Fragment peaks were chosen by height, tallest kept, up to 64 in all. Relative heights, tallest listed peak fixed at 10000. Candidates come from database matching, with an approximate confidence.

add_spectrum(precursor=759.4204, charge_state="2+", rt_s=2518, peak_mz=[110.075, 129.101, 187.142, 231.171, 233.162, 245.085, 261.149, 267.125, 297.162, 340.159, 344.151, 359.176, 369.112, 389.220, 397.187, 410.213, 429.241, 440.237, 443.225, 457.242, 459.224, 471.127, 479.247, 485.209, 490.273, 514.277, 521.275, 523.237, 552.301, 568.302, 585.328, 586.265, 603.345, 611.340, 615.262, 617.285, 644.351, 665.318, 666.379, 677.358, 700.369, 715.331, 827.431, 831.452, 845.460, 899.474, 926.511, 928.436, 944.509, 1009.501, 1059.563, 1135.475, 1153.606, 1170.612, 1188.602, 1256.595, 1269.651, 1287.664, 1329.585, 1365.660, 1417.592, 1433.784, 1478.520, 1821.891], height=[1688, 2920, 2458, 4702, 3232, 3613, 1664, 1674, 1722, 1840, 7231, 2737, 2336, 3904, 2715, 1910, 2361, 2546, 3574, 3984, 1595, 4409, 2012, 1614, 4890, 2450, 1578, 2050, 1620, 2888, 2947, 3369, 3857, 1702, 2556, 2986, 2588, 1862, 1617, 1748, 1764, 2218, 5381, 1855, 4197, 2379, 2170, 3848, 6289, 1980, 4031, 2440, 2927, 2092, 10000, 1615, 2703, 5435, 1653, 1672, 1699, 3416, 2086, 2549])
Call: IFQTLNGAVDEVVL [very strong]
PTMs: none
Theoretical neutral mass: 1516.8137 Da
Matched intensity: 42%
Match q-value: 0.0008
Taxon: Homo sapiens
Neutral mass: 1516.826 Da
Residues whose order the peaks leave open: I1-Q3, N6-A8, V13-L14
Peaks accounted for: 231.171 [y2], 233.162 [a2], 344.151 [internal VDE], 389.220 [b3], 457.242 [internal QTLN], 490.273 [b4], 585.328 [b5-H2O], 603.345 [b5], 700.369 [b6-NH3], 827.431 [b8-H2O], 845.460 [b8], 926.511 [b9-H2O], 944.509 [b9], 1059.563 [b10], 1170.612 [b11-H2O], 1188.602 [b11], 1269.651 [b12-H2O], 1287.664 [b12]

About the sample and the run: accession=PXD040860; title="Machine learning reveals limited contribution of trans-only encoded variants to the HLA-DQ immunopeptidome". Source organism: Homo sapiens. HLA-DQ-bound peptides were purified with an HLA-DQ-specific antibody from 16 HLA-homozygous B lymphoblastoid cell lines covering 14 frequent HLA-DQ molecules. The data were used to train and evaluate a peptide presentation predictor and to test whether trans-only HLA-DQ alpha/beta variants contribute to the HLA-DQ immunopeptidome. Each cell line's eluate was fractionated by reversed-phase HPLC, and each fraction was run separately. Sample details: run type: fraction series; strain: IHW09063; material: HLA-homozygous B lymphoblastoid cells; medium: RPMI with 15% fetal bovine serum and sodium pyruvate; extract: HLA-DQ-bound peptides (SPVL3 antibody affinity eluate); fraction: RP-HPLC fraction 25. No digest: the peptides were measured without adding a protease. Measured on TripleTOF 5600.